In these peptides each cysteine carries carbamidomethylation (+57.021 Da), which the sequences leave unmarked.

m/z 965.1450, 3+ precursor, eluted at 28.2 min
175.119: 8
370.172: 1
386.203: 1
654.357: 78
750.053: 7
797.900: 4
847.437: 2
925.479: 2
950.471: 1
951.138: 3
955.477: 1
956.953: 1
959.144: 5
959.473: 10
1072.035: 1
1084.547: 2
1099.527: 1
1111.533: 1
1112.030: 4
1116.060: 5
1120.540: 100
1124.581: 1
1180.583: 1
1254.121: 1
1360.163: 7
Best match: ISNAMEPATERPSAGQRLSQDPGLPDR
Assignment confidence: probable
Not ruled out: n/a
Molecular formula: C119H197N39O43S
Precursor mass error: -0.6 ppm
Order not fixed by the main ion series: I1-A4, M5-E6, P7-E10, P12-L18, S19-D21, P22-L24, P25-D26
Labelled peaks: 175.119 (y1), 654.357 (y6), 847.437 (y16^2), 925.479 (y17^2), 1124.581 (y21^2), 386.203 (b4), 955.477 (b18^2), 1120.540 (b21^2), 1254.121 (b24^2), 1360.163 (b26^2), 370.172 (y3-NH3), 1116.060 (y21-NH3^2), 1180.583 (y22-NH3^2), 1111.533 (b21-H2O^2), 1112.030 (b21-NH3^2), 959.144 (prec-H2O^3), 959.473 (prec-NH3^3)

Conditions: The sample: run type: standard. Acquired with HCD fragmentation. Source: synthetic peptides.